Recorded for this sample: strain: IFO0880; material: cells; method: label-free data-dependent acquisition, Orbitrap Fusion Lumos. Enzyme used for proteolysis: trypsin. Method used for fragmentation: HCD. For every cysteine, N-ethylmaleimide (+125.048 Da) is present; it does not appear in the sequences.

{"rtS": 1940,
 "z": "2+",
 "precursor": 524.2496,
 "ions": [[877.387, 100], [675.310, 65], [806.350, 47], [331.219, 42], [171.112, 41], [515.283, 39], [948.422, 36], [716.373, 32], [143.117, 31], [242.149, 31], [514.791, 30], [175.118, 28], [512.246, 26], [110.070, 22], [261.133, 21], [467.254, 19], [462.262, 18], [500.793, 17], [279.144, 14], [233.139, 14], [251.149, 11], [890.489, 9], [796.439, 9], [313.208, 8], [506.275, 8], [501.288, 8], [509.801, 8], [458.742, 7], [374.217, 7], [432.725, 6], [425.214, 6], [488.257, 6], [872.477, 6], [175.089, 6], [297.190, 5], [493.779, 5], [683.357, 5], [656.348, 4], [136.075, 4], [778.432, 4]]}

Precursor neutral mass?
Applying (m/z − 1.00728) × 2 yields 1046.485 Da.

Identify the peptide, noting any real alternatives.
{"VAAMYSYSR": "99%"}

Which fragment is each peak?
175.118 y1, 425.214 y3, 512.246 y4, 675.310 y5, 806.350 y6, 877.387 y7, 948.422 y8, 171.112 b2, 242.149 b3, 143.117 a2, 136.075 immonium Y

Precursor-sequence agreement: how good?
Taking 524.2500 as the calculated m/z, the error equals -0.8 ppm.